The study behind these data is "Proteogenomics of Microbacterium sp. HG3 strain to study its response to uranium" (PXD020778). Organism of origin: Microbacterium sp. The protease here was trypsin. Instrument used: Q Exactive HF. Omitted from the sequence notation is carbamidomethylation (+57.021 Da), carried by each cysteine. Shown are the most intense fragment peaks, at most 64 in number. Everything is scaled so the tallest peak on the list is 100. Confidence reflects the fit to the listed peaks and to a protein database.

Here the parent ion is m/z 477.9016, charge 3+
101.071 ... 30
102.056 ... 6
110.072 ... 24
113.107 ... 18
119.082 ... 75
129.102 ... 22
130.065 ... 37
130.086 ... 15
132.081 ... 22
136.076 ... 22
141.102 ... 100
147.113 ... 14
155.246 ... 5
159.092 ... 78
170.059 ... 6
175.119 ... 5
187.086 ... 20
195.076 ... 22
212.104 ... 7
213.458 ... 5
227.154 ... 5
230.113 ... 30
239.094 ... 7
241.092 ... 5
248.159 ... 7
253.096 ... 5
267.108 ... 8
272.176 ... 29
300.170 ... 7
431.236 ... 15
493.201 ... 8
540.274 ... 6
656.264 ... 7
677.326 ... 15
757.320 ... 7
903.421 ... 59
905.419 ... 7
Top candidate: IWTQPEHEYTK (0.98)
Chemical formula: C66H94N16O20
Theoretical neutral mass: 1430.6830 Da
Precursor mass error: -0.0 ppm
Backbone bonds with an ion: 5 of 10
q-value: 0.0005
Measured neutral mass: 1430.683 Da
Order not shown by the fragments: I1-W2, T3-Q4, P5-E6, H7-Y9
Marked peaks:
101.071 ... 30 (immonium Q)
102.056 ... 6 (immonium E)
110.072 ... 24 (immonium H)
113.107 ... 18 (?)
119.082 ... 75 (?)
129.102 ... 22 (y1-H2O)
130.065 ... 37 (?)
130.086 ... 15 (y1-NH3)
132.081 ... 22 (?)
136.076 ... 22 (immonium Y)
141.102 ... 100 (?)
147.113 ... 14 (y1)
155.246 ... 5 (?)
159.092 ... 78 (immonium W)
170.059 ... 6 (?)
175.119 ... 5 (?)
187.086 ... 20 (?)
195.076 ... 22 (?)
212.104 ... 7 (?)
213.458 ... 5 (?)
227.154 ... 5 (?)
230.113 ... 30 (?)
239.094 ... 7 (?)
241.092 ... 5 (?)
248.159 ... 7 (y2)
253.096 ... 5 (?)
267.108 ... 8 (?)
272.176 ... 29 (a2)
300.170 ... 7 (b2)
431.236 ... 15 (?)
493.201 ... 8 (int. PEHE)
540.274 ... 6 (?)
656.264 ... 7 (int. PEHEY)
677.326 ... 15 (y5)
757.320 ... 7 (int. PEHEYT)
903.421 ... 59 (y7)
905.419 ... 7 (?)